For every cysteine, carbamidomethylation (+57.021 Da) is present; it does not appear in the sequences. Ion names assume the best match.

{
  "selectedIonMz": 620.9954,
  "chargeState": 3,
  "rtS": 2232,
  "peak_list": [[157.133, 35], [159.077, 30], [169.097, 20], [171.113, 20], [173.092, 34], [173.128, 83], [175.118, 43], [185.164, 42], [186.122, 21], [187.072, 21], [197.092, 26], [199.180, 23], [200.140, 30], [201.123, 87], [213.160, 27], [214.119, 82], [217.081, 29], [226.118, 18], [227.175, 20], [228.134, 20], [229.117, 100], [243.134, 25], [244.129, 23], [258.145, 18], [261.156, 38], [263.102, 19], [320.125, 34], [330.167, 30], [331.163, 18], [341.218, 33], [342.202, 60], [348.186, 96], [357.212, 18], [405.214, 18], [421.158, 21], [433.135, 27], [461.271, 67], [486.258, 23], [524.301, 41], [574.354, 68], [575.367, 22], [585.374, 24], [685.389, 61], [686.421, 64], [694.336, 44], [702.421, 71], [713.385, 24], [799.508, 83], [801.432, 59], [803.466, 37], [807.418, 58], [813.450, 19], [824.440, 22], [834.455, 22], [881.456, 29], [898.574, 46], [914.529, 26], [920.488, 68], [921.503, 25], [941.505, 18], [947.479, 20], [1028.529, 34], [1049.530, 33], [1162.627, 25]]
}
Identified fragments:
186.12  a2
197.09  b2-17
214.12  b2
244.13  y2-17
261.16  y2
330.17  internal-LES
331.16  y3-17
348.19  y3
357.21  internal-LDK
461.27  y4
486.26  internal-LDKE
574.35  y5
685.39  y6-17
702.42  y6
824.44  y14(2+)
881.46  y15(2+)
920.49  y8
941.51  b8
1028.53  b9
1049.53  y9
1162.63  y10
Ranking:
  VNLDKELESMQLLSNK	high, 99%
Modified residues: none | Elemental formula: C79H137N21O28S | Calculated mass: 1859.9663 Da | Error: -1.0 ppm | Intensity explained: 36% | Backbone bonds with an ion: 11 of 15 | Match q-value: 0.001 | Order not shown by the fragments: L3-E6, N15-K16

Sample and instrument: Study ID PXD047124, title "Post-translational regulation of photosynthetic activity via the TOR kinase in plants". Organism of origin: Nicotiana benthamiana. Sample conditions: material: leaf. Proteins were subjected to digestion with trypsin. The spectra come from Q Exactive, and fragmentation was by HCD.